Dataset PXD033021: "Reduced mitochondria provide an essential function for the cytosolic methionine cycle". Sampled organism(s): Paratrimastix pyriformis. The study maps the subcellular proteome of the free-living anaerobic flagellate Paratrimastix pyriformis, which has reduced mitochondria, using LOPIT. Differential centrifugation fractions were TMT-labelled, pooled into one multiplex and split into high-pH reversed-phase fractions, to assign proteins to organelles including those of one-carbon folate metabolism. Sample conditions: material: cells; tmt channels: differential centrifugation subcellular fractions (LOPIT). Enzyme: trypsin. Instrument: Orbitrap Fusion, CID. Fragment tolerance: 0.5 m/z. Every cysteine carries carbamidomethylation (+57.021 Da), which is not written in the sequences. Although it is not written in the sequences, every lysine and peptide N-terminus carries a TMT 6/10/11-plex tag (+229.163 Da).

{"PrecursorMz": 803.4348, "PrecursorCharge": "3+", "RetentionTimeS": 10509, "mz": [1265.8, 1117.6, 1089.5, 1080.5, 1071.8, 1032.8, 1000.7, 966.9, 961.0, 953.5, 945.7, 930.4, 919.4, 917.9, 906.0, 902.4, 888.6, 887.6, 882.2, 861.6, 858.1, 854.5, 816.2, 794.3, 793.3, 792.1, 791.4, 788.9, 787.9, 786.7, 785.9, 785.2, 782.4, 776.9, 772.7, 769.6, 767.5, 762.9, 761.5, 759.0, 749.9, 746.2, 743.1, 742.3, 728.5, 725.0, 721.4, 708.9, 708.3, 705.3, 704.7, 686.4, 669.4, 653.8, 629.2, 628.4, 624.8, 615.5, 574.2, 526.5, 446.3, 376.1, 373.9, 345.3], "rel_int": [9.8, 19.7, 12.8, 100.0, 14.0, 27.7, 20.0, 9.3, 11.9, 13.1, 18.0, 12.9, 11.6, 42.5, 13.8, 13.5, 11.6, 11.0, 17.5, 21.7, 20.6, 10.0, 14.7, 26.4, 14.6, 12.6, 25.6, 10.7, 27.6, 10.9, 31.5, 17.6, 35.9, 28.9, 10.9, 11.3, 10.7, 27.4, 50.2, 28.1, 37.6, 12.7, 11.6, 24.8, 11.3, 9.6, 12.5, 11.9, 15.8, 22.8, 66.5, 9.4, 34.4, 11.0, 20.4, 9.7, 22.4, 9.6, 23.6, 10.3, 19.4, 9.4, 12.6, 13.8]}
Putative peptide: GYTDSLDLTAAALAELQTLGR
ID confidence: 0.90
Other candidates: none
Elemental formula: C102[13C]4H175N26[15N]O36; Calculated monoisotopic mass: 2407.2798 Da; Mass error: +1.2 ppm; Protein: Uncharacterized protein (PAPYR_3340, A0ABQ8UMC3); Residues whose order the peaks leave open: G1-A11, A14-E15, L19-G20
Fragment annotation: y3 at 345.3 | y4 at 446.3 | y8 at 887.6 | y9 at 1000.7 | y10 at 1071.8 | b11²⁺ at 669.4 | b12²⁺ at 704.7 | b13²⁺ at 761.5 | b15²⁺ at 861.6 | b16²⁺ at 917.9 | b18²⁺ at 1032.8 | b20²⁺ at 1117.6 | b19-H2O²⁺ at 1080.5